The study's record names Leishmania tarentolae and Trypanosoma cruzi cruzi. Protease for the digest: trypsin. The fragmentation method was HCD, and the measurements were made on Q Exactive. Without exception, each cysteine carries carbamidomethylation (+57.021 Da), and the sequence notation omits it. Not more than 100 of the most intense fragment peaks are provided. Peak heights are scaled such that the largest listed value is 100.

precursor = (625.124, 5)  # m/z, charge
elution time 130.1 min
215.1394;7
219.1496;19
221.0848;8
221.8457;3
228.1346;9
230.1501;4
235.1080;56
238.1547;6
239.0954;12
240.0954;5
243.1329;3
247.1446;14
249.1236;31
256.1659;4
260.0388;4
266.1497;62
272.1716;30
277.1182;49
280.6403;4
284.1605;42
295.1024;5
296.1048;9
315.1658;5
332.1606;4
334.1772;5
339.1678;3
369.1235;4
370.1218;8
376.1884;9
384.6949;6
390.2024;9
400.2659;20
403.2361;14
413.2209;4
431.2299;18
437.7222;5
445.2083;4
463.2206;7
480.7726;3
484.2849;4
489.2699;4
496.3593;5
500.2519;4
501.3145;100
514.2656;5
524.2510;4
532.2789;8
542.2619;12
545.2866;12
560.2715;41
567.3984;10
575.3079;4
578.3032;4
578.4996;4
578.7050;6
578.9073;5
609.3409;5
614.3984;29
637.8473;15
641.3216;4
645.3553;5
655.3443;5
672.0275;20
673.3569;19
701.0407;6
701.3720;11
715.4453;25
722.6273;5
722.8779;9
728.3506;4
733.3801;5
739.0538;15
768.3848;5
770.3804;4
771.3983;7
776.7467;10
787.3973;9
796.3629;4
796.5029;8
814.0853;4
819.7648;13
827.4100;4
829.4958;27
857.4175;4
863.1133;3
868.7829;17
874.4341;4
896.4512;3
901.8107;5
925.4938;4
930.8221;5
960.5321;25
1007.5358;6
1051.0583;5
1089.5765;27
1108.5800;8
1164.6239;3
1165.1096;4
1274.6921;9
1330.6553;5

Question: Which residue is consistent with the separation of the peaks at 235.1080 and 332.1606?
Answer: That is a gap of 97.0526, so it matches proline (P) (residue mass 97.0528).

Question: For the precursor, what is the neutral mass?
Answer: The calculation (m/z − 1.00728) × 5 returns 3120.584 Da.

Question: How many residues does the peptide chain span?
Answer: The peptide has 27 residues.

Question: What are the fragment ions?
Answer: 272.1716 y2; 400.2659 y3; 501.3145 y4; 614.3984 y5; 715.4453 y6; 829.4958 y7; 960.5321 y8; 480.7726 y8++; 1089.5765 y9; 545.2866 y9++; 609.3409 y10++; 1274.6921 y11; 637.8473 y11++; 1007.5358 y17++; 672.0275 y17+++; 1051.0583 y18++; 701.0407 y18+++; 739.0538 y19+++; 1164.6239 y20++; 776.7467 y20+++; 819.7648 y21+++; 868.7829 y22+++; 901.8107 y23+++; 930.8221 y24+++; 578.3032 y25^5; 235.1080 b2; 332.1606 b3; 874.4341 b23+++; 484.2849 y4-NH3; 500.2519 b5-H2O; 215.1394 int. TL; 219.1496 int. VF-CO; 228.1346 int. LN; 230.1501 int. TK; 243.1329 int. EL; 247.1446 int. VF; 249.1236 int. FE-CO; 266.1497 int. PSV-H2O; 277.1182 int. FE; 284.1605 int. PSV; 315.1658 int. LNS; 334.1772 int. SVF; 376.1884 int. VFE; 390.2024 int. FEL; 431.2299 int. FPSV; 463.2206 int. SVFE; 489.2699 int. VFEL; 560.2715 int. PSVFE; 641.3216 int. PSRWN; 673.3569 int. PSVFEL; 578.4996 y25^5 M+1; 578.7050 y25^5 M+2; 578.9073 y25^5 M+3; 701.3720 y18+++ M+1

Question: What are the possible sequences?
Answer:
* SFPSVFELNSPSRWNVGKEMNTLTKPR (0.99)